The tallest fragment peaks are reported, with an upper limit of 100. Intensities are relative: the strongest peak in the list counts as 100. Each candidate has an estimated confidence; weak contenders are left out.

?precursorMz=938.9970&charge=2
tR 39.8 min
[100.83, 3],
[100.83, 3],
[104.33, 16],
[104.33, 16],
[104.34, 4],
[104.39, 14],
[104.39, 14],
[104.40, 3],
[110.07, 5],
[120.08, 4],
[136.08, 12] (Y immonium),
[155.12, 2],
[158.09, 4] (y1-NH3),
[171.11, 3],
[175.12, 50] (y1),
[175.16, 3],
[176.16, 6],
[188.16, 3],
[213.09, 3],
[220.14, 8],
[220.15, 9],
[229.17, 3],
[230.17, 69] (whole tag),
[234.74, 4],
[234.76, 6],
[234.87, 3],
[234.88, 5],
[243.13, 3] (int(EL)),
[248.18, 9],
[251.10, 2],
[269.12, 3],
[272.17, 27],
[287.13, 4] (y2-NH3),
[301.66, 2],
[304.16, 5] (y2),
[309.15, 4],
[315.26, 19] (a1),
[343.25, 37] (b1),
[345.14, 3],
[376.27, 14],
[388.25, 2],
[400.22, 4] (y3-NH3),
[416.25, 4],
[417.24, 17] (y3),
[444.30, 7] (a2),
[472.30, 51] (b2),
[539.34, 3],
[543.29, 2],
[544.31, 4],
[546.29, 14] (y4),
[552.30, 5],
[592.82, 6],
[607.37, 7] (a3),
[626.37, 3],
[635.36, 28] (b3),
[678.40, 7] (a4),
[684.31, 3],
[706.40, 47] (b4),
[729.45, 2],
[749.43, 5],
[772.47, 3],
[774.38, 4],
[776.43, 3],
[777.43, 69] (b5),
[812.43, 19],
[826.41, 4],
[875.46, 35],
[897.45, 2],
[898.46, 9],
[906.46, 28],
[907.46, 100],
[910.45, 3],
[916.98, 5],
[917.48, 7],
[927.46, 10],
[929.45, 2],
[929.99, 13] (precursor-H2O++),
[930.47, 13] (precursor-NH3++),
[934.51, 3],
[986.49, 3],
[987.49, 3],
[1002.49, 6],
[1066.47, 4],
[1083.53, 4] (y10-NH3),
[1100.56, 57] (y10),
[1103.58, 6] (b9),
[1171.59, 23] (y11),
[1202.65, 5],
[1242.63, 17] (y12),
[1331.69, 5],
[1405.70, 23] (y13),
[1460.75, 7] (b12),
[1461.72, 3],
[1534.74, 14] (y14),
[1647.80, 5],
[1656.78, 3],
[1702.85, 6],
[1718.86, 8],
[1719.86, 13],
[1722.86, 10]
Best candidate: (+229.16)-LEYAAPGATVQ(+0.98)ELER
Confidence in the match: 99%
Also possible: none close
PTMs: a TMT 6/10/11-plex tag on the N-terminus and deamidation on Q11 | Theoretical neutral mass: 1875.9781 Da | Explained intensity: 53% | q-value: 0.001 | Taxon: Oceanidesulfovibrio marinus | Order not shown by the fragments: P6-T9, V10-Q11

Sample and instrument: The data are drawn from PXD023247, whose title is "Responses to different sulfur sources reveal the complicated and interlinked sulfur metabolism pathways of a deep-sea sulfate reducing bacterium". Taxonomy: Oceanidesulfovibrio marinus. Sample details: run type: fraction series; strain: CS1; material: cells. Cleaved with trypsin. Note that the data were acquired on Q Exactive Plus with HCD fragmentation.